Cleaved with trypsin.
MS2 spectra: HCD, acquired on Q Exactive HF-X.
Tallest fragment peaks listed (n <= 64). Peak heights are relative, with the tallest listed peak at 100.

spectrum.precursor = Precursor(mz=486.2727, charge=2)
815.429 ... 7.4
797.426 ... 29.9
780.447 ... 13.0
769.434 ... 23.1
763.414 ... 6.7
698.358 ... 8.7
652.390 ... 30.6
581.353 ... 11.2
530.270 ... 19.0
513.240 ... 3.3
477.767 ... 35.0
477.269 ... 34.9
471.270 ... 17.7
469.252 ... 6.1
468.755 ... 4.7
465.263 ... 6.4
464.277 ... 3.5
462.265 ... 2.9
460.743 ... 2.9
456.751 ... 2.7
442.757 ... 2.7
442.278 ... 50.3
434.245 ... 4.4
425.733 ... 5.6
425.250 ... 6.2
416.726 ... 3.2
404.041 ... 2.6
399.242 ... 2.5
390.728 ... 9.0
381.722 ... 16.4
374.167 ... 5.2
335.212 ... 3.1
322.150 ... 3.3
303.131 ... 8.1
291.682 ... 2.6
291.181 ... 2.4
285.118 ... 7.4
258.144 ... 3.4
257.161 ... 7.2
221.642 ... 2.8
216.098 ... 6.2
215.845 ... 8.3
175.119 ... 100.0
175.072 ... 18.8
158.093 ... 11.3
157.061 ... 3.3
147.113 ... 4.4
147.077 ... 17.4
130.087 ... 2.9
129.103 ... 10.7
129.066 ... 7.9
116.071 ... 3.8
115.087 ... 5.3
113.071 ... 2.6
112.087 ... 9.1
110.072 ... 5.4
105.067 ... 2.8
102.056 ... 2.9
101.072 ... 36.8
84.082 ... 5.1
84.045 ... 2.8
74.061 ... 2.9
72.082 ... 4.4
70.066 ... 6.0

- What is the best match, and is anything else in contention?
  SSQARPAVR [high, 99%]

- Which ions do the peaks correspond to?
  175.119 [y1], 442.278 [y4], 101.072 [immonium Q], 477.767 [parent-18^2+ 13C], 477.269 [parent-18^2+], 652.390 [y6-17], 797.426 [b8], 769.434 [a8], 530.270 [b5], 175.072 [b2], 147.077 [a2], 780.447 [y7-17], 158.093 [y1-17], 581.353 [y5-17], 112.087 [immonium R-17], 390.728 [y7-17^2+], 698.358 [b7], 303.131 [b3], 285.118 [b3-18], 257.161 [y2-17], 425.250 [y4-17], 216.098 [internal SQ], 70.066 [immonium P], 374.167 [b4], 72.082 [immonium V], 434.245 [y8-17^2+], 157.061 [b2-18], 513.240 [b5-17], 335.212 [y6^2+], 221.642 [y4^2+], 84.045 [immonium Q-17], 442.757 [y8^2+], 399.242 [y7^2+], 291.181 [y5-17^2+]

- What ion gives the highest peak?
  m/z 175.119, ion y1, the last residue (R), charge 1+.

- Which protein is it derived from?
  Exodeoxyribonuclease 1 (EXO1, P39875), residues 681 to 689.